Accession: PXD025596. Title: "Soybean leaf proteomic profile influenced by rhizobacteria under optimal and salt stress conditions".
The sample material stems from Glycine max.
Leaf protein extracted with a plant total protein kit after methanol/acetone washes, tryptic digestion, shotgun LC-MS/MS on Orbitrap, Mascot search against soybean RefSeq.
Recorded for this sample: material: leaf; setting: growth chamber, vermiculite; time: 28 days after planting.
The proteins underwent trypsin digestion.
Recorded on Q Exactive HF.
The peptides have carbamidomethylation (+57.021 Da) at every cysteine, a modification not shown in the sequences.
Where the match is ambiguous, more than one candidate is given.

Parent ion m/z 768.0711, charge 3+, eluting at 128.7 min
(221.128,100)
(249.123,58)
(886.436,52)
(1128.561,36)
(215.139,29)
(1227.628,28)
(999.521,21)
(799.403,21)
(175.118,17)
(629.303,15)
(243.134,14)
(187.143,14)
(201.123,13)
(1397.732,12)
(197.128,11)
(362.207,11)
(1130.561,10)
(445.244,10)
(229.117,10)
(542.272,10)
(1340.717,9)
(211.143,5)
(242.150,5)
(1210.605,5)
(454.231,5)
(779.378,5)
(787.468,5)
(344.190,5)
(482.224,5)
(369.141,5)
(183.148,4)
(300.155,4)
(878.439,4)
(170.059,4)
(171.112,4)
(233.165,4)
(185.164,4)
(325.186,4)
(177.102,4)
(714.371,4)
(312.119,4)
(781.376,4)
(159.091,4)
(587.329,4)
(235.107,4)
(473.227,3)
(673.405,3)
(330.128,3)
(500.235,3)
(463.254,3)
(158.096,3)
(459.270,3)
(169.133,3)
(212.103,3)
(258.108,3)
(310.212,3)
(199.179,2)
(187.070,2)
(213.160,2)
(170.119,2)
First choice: TFLTLEEAGLVEISGLSTHER
Match probability: 99%
Close rivals: none found
Molecular formula: C101H164N26O35
Monoisotopic mass: 2301.1852 Da
Explained intensity: 81%
Order not shown by the fragments: T1-F2, L5-A8, G15-L16, T18-E20
Assignments:
* 175.118 = y1
* 542.272 = y4
* 629.303 = y5
* 799.403 = y7
* 886.436 = y8
* 999.521 = y9
* 1128.561 = y10
* 1227.628 = y11
* 1340.717 = y12
* 1397.732 = y13
* 249.123 = b2
* 362.207 = b3
* 463.254 = b4
* 1210.605 = y11-NH3
* 445.244 = b4-H2O
* 221.128 = a2
* 171.112 = int(GL)
* 185.164 = int(LV-CO)
* 187.143 = int(LT-CO)
* 197.128 = int(LT-H2O)
* 201.123 = int(IS)
* 213.160 = int(LV)
* 215.139 = int(LT)
* 229.117 = int(VE)
* 242.150 = int(AGL)
* 243.134 = int(LE)
* 258.108 = int(EAG)
* 312.119 = int(EEA-H2O)
* 330.128 = int(EEA)